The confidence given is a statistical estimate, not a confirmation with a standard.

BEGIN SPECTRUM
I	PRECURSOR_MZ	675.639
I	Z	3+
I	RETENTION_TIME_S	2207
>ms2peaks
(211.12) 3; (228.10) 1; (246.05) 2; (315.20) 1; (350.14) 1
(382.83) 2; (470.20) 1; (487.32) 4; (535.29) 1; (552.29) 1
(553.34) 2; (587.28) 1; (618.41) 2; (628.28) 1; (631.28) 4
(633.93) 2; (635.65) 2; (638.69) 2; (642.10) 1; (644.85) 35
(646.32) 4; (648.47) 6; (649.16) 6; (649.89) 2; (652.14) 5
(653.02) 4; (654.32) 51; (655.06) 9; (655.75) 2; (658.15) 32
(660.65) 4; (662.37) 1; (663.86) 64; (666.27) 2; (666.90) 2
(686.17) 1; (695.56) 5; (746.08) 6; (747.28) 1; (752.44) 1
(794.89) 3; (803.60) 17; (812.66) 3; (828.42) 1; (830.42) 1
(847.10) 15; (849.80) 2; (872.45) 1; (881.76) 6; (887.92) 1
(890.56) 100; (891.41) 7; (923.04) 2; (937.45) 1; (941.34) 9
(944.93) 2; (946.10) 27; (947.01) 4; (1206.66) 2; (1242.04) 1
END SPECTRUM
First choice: (+57.02)-STSSDTSEELNSQDSPRK
Confidence: fairly high, 85%
Runners-up: another sequence or form, very low, 15%
Calculated mass: 2023.8930 Da
Explained intensity: 35%
Backbone bonds with an ion: 9 of 17
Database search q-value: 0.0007
Observed mass: 2023.895 Da
Order taken from the database: E8-S12, Q13-D14, S15-K18
Matched peaks:
y16²⁺ 890.56
y14²⁺ 803.60
y15²⁺ 847.10
y17²⁺ 941.34
b12²⁺ 648.47
y13²⁺ 746.08
y11²⁺ 652.14
y12²⁺ 695.56
y4 487.32

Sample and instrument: This one is from Canis lupus familiaris. Sample conditions: strain: MDCK; material: extracellular vesicles from conditioned medium; medium: MEM with 5% exosome-depleted FBS; extract: ultracentrifugation pellet, tryptic digest. Protease: trypsin. The instrument used was LTQ Orbitrap Elite. Fragment masses are of low resolution, good to about 0.5 m/z.